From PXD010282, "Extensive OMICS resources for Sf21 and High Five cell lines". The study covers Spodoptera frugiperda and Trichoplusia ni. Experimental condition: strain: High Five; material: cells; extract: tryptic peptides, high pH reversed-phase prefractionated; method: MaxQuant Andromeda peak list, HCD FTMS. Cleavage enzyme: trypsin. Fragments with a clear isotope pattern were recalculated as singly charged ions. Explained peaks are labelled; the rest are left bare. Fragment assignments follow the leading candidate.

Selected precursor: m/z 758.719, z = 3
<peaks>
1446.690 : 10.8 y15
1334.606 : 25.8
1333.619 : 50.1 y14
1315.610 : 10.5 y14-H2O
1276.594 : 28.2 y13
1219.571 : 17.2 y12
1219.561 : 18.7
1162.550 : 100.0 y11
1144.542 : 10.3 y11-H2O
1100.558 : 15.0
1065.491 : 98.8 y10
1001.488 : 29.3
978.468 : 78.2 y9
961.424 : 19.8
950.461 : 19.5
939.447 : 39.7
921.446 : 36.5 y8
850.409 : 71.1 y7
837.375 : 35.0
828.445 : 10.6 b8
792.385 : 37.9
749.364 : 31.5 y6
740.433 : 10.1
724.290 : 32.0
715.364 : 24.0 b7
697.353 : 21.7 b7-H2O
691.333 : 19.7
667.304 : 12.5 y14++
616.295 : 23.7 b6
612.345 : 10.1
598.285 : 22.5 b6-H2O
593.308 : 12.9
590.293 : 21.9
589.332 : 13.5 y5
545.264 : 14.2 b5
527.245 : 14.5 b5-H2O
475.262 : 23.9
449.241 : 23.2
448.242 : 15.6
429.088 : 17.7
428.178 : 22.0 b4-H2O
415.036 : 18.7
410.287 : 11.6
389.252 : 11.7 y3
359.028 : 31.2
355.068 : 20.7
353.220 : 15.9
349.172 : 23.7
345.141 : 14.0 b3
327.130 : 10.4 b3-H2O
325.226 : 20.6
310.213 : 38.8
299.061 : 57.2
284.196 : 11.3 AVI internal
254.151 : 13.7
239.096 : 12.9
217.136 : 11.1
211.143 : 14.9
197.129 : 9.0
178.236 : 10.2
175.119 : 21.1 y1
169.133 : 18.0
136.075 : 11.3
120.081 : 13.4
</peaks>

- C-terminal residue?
  Arginine, written R.

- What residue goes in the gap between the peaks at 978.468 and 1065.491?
  The peaks are 87.023 apart, matching serine (S) with residue mass 87.032.

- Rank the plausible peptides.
  1. TDQTVAVIIGGGPSGATC[Carbamidomethyl]AETLR (99%)

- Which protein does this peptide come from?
  Apoptosis-inducing factor 3-like isoform X1 (LOC113503050, A0A7E5WIY0, Trichoplusia ni), residues 197 to 219.